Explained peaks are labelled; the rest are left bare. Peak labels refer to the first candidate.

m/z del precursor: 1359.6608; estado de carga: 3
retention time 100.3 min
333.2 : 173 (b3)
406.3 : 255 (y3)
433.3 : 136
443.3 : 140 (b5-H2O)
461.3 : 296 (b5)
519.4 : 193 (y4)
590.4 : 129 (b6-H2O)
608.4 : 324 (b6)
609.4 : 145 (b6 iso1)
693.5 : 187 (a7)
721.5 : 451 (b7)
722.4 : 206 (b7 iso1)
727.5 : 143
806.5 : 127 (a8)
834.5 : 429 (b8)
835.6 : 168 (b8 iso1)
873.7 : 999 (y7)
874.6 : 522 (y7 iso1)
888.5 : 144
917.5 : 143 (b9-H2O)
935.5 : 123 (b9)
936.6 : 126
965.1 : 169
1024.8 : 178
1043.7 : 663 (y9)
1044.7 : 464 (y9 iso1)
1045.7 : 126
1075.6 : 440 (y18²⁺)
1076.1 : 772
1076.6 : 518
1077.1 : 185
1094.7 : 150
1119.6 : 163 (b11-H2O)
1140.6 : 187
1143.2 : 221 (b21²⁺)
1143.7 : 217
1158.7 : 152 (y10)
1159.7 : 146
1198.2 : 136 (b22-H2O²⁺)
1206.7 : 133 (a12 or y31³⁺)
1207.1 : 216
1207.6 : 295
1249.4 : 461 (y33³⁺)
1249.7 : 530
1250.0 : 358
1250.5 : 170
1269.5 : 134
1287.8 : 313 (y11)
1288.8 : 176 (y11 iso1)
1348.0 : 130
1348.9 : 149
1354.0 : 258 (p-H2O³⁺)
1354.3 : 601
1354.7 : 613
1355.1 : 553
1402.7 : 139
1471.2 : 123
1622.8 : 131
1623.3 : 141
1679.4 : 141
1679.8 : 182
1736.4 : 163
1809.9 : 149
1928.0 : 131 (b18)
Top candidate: C[+57.0215]GDGAFLLTTTPRPVIVEPMEQFDDEDGLPEKLMQK (fairly confident)
Calculated mass: 4075.9581 Da
Matched intensity: 52%
Cleavages seen: 14 of 35
Protein match: Paraspeckle component 1 (PSPC1, Q8WXF1)
Protein's organism: Homo sapiens
Neutral mass: 4075.961 Da

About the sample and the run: The analysed material came from Homo sapiens. Peptides were produced with trypsin as the protease. Measured on Orbitrap Fusion Lumos (HCD). Fragments were measured at unit resolution, so match them within 0.5 m/z.